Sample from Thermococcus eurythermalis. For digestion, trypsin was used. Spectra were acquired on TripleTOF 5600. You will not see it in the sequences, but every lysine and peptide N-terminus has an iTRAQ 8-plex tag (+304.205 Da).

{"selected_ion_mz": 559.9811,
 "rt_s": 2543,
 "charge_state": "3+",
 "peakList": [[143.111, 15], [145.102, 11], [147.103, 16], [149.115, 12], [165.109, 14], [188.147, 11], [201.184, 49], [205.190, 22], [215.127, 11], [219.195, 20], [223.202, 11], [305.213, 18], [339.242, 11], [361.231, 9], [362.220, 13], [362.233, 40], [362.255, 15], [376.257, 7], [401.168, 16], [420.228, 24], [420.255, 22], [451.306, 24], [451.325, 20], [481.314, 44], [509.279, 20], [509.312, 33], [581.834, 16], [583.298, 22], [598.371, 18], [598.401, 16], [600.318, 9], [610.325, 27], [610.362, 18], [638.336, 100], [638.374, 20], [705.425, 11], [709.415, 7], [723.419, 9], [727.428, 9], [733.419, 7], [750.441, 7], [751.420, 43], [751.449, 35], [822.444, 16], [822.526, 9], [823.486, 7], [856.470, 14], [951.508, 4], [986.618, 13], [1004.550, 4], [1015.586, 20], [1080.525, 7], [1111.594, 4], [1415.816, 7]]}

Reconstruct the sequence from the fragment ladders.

The neutral mass calculated from the precursor m/z 559.9811 and charge 3+ is 1676.921 Da.

The y series is read from the C-terminus and starts from water plus a proton (19.018):
y1 451.325: +432.307 = K(+304.21)
y2 598.401: +147.076 = F
y3 727.428: +129.027 = E
y4 856.470: +129.042 = E
What is left from the last y ion to MH+: 821.46 = an unresolved gap

b-ion ladder, read starting at the N-terminus, from a single proton (1.007):
b1 362.233: +361.226 = G with the terminal +304.21
b2 509.312: +147.079 = F
b3 638.336: +129.024 = E
b4 751.420: +113.084 = L/I
b5 822.444: +71.024 = A
b7 1080.525: +258.081 = maybe E + E
The last b ion falls 579.39 short of MH+ minus water, which corresponds to an unresolved gap

For the matched peptide, GFELAEEFK, the calculated mass is 1676.923 Da. Caveat: nothing in these steps tells L from I.

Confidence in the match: 99%
Annotated peaks:
- whole tag, 305.213
- b1+, 362.233
- y4-NH3++, 420.228
- y1+, 451.325
- a2+, 481.314
- b2+, 509.312
- y2+, 598.401
- a3+, 610.362
- b3+, 638.336
- y3-H2O+, 709.415
- y3+, 727.428
- b4-H2O+, 733.419
- b4+, 751.420
- b5+, 822.444
- y4+, 856.470
- b6+, 951.508
- b7+, 1080.525